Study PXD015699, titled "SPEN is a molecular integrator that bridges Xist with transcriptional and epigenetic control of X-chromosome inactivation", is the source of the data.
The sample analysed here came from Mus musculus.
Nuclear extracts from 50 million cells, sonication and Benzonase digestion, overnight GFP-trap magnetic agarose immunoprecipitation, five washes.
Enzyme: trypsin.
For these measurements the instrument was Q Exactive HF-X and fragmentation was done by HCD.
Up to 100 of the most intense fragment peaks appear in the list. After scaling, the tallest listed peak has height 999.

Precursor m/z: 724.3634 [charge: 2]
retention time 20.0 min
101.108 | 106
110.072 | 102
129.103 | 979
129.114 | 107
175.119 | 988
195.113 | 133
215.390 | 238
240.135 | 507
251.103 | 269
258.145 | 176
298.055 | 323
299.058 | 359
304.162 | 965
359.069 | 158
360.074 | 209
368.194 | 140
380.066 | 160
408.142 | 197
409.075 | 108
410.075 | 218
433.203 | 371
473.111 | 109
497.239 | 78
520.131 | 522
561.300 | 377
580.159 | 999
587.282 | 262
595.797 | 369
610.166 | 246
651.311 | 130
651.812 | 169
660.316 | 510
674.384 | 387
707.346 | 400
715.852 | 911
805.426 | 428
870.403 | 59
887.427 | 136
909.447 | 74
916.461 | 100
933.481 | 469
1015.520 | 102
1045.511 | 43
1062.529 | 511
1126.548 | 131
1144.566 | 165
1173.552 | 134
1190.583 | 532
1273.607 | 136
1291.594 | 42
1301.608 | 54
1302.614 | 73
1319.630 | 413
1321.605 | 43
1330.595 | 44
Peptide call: KEQEQMLKEER (prob. 0.99)
PTMs: none
Elemental formula: C59H102N18O22S
Error: -1.0 ppm
Intensity explained: 63%
Bond coverage: 10 of 10
Protein match: Chromatin remodeling regulator CECR2 (Cecr2, E9Q2Z1)
Residues: 347-357
Neutral mass: 1446.712 Da
Fragment assignments:
101.11	a1
129.11	immonium R
175.12	y1
240.14	b2-H2O
258.15	b2
304.16	y2
368.19	b3-H2O
433.20	y3
497.24	b4-H2O
561.30	y4
587.28	y9-NH3 2+
595.80	y9 2+
651.31	y10-H2O 2+
651.81	y10-NH3 2+
660.32	y10 2+
674.38	y5
715.85	parent-NH3 2+
805.43	y6
870.40	b7-NH3
887.43	b7
916.46	y7-NH3
933.48	y7
1015.52	b8
1045.51	y8-NH3
1062.53	y8
1126.55	b9-H2O
1144.57	b9
1173.55	y9-NH3
1190.58	y9
1273.61	b10
1301.61	y10-H2O
1302.61	y10-NH3
1319.63	y10